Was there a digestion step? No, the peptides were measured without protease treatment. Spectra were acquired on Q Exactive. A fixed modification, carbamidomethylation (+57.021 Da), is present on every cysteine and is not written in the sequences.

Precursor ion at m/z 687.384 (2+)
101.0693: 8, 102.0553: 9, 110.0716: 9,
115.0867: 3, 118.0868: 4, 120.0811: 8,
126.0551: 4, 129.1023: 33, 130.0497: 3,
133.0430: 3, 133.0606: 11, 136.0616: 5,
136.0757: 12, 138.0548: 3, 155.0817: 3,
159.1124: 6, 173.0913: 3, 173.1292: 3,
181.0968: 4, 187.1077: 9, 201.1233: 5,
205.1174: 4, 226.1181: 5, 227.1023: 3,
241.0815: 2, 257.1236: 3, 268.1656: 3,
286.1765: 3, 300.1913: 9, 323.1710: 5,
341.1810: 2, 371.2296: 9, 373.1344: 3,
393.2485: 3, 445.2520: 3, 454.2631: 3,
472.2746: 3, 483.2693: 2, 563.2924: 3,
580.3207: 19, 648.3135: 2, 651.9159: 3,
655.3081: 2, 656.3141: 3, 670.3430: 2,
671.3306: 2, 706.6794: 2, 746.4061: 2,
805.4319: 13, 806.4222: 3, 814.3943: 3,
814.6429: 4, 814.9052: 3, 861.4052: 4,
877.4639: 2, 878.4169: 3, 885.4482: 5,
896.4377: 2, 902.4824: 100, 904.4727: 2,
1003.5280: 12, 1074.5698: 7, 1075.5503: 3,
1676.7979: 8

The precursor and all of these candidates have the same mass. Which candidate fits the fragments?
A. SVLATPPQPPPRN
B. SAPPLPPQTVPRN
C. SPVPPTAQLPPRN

A; SVLATPPQPPPRN. Matched b and y ion counts: 11 for A, 1 for B and 2 for C.

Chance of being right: 99%
Peak annotations:
133.0606  y1
483.2693  y4
580.3207  y5
805.4319  y7
902.4824  y8
1003.5280  y9
1074.5698  y10
187.1077  b2
300.1913  b3
371.2296  b4
472.2746  b5
563.2924  y5-17
454.2631  b5-18
159.1124  a2
155.0817  internal-AT-18
173.0913  internal-AT
226.1181  internal-PQ
268.1656  internal-LAT-18
286.1765  internal-LAT
323.1710  internal-PPQ
101.0693  immonium Q